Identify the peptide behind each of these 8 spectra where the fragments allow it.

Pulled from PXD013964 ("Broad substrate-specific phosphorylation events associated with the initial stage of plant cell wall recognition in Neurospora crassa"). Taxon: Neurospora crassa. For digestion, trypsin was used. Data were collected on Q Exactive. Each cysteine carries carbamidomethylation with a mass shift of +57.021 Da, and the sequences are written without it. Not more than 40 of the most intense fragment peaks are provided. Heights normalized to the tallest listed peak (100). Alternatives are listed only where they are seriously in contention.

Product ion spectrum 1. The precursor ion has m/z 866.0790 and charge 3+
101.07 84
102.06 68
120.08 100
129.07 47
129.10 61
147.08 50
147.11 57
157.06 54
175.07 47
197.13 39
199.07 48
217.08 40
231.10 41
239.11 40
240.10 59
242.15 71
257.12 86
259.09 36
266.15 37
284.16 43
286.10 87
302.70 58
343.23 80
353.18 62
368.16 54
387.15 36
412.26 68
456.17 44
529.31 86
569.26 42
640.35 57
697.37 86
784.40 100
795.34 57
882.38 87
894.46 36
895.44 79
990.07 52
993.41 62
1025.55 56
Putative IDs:
1. SSESTLEELQQQLLQSGPMS(+79.97)PVK [good, 90%]
Bonds covered: 5 of 22 | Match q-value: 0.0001 | From protein: SH3 domain-containing protein (NCU10905, A7UWG5) | Location: 505-527
What each peak is:
Q immonium: 101.07
E immonium: 102.06
y1-H2O: 129.10
a2: 147.08
y1: 147.11
b2-H2O: 157.06
b2: 175.07
b3-H2O: 286.10
y3: 343.23
y4-H3PO4: 412.26
y6-H3PO4: 640.35
y7-H3PO4: 697.37
y8-H3PO4: 784.40
y7: 795.34
y8: 882.38
y9-NH3: 993.41
y10-H3PO4: 1025.55

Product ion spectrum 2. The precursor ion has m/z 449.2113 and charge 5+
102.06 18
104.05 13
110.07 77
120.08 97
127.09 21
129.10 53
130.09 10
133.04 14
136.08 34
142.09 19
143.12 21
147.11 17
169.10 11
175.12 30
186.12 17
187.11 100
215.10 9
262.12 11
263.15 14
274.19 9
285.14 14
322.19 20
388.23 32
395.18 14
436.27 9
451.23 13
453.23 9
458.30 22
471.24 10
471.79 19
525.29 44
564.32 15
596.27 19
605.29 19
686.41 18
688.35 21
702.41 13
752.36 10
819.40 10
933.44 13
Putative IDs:
1. DVEGLCHTHLFNMYHNVR [good, 90%]
Bonds covered: 8 of 17 | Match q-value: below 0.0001 | From protein: Methylenetetrahydrofolate dehydrogenase [NAD(+)] (NCU00963, V5IRP0) | Location: 124-141
What each peak is:
E immonium: 102.06
M immonium: 104.05
H immonium: 110.07
F immonium: 120.08
C(cam) immonium: 133.04
Y immonium: 136.08
y1: 175.12
a2: 187.11
b2: 215.10
int. FN: 262.12
y4^2: 263.15
y2: 274.19
y3: 388.23
y4: 525.29
y5: 688.35
y6: 819.40
y7: 933.44

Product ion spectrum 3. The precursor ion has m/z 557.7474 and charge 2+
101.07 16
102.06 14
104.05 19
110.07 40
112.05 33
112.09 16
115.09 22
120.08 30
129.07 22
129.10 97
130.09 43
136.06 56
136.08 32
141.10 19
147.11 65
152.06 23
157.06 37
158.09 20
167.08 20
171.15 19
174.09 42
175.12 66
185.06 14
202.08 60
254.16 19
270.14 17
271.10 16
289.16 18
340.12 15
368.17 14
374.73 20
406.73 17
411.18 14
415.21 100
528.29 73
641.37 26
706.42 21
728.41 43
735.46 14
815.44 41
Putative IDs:
1. NSSSLLGS(+79.97)GGR [firm, 99%]
Bonds covered: 3 of 10 | From protein: SGF29 C-terminal domain-containing protein (NCU07174, Q1K5W3) | Location: 147-157
What each peak is:
R-NH3 immonium: 112.09
y1-NH3: 158.09
a2: 174.09
y1: 175.12
b2-NH3: 185.06
b2: 202.08
b3-H2O: 271.10
y3: 289.16
y5-H3PO4: 415.21
y6-H3PO4: 528.29
y7-H3PO4: 641.37
y8-H3PO4: 728.41
y9-H3PO4: 815.44

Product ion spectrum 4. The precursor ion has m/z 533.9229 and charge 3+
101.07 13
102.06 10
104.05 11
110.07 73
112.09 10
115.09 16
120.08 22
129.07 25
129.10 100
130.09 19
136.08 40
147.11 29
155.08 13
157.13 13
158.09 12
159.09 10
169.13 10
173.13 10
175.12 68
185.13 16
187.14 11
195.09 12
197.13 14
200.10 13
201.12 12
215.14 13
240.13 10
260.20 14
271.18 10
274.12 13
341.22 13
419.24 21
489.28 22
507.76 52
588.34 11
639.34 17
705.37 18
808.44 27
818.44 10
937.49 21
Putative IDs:
1. AGAAAEDPVGDEWRR [good, 90%]
Bonds covered: 4 of 14 | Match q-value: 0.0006 | From protein: SWI-SNF complex subunit (NCU03572, Q7RWI8) | Location: 526-540
What each peak is:
a2: 101.07
E immonium: 102.06
R-NH3 immonium: 112.09
b2: 129.07
y1-NH3: 158.09
W immonium: 159.09
y1: 175.12
b3: 200.10
y8^2: 507.76

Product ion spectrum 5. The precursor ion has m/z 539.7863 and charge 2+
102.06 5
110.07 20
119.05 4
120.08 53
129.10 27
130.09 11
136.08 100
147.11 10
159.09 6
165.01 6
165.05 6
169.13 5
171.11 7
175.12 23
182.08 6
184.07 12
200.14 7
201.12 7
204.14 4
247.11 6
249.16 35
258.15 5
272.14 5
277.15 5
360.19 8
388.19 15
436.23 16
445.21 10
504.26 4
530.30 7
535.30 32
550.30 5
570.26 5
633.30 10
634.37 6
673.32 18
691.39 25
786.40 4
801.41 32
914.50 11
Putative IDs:
1. (-17.03)-QYIGVVFNR [firm, 99%]
Bonds covered: 5 of 8 | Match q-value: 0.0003 | From protein: Large ribosomal subunit protein bL27m (mrp7, Q1K730) | Location: 140-148
What each peak is:
F immonium: 120.08
Y immonium: 136.08
int. IG: 171.11
y1: 175.12
a2: 247.11
int. YI-CO: 249.16
y2-NH3: 272.14
int. YI: 277.15
a3: 360.19
b3: 388.19
y3: 436.23
b4: 445.21
y4: 535.30
y5: 634.37
y6: 691.39

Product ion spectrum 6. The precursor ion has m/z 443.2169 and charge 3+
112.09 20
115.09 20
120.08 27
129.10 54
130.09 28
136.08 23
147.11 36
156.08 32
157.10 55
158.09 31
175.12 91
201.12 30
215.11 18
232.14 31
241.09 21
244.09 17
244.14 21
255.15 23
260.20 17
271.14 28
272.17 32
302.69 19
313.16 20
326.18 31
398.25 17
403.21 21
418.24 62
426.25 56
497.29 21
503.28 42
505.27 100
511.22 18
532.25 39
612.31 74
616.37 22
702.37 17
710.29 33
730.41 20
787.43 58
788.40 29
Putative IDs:
1. RSS(+79.97)IADISSVGR [good, 85%]
2. RS(+79.97)SIADISSVGR [speculative, 10%]
Positional isomers that this scan does not fully resolve.
Bonds covered: 6 of 11 | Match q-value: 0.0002 | From protein: LPXTG-motif cell wall anchor domain-containing protein (NCU06253, Q7SB60) | Location: 582-593
What each peak is for the leading candidate:
R-NH3 immonium: 112.09
int. VG-CO: 129.10
int. VG: 157.10
y1-NH3: 158.09
y1: 175.12
int. IS: 201.12
y2-NH3: 215.11
y2: 232.14
b2: 244.14
b3-H3PO4: 313.16
y4: 418.24
b4-H3PO4: 426.25
b5-H3PO4: 497.29
y5: 505.27
b6-H3PO4: 612.31
b6: 710.29

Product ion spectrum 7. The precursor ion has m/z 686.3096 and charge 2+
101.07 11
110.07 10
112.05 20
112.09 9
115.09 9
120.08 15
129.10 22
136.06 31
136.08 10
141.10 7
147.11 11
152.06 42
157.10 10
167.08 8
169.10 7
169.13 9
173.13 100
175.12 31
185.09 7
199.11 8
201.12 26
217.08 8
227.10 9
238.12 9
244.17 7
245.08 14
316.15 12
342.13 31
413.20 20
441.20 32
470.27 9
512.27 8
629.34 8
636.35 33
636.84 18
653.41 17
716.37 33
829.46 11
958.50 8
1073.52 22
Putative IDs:
1. TVDELSNLS(+79.97)ASR [tentative, 55%]
2. TVDELSNLSAS(+79.97)R [speculative, 35%]
3. TVDELS(+79.97)NLSASR [speculative, 10%]
Positional isomers that this scan does not fully resolve.
From protein: Reticulon-like protein (NCU06361, V5ING7) | Location: 42-53
What each peak is for the leading candidate:
R-NH3 immonium: 112.09
a2: 173.13
y1: 175.12
b2: 201.12
b3: 316.15
y6-H3PO4: 629.34
y7-H3PO4: 716.37
y8-H3PO4: 829.46
y9-H3PO4: 958.50
y10-H3PO4: 1073.52

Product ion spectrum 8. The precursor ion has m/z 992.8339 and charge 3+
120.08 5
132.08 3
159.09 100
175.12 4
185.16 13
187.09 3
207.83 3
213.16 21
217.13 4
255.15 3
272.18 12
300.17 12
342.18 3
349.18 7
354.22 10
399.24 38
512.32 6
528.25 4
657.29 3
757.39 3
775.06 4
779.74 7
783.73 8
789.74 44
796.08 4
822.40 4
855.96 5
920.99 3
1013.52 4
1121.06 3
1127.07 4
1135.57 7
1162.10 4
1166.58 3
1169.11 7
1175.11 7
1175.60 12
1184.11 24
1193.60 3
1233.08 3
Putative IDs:
1. VLWLPPFGEETTSPVAAT(+79.97)PIRPSTSSR [speculative, 25%]
2. VLWLPPFGEETTS(+79.97)PVAATPIRPSTSSR [speculative, 20%]
3. VLWLPPFGEETTSPVAATPIRPS(+79.97)TSSR [speculative, 15%]
4. VLWLPPFGEETTSPVAATPIRPST(+79.97)SSR [speculative, 15%]
Positional isomers that this scan does not fully resolve.
What each peak is for the leading candidate:
F immonium: 120.08
W immonium: 159.09
y1: 175.12
a2: 185.16
b2: 213.16
int. LW-CO: 272.18
int. LW: 300.17
int. PPF: 342.18
y3: 349.18
b3: 399.24
b4: 512.32
int. PPFGE: 528.25
int. PPFGEE: 657.29
y17-H3PO4^2: 855.96
y20-H3PO4^2: 1013.52
y22-H3PO4^2: 1135.57
y23-H3PO4^2: 1184.11
y23^2: 1233.08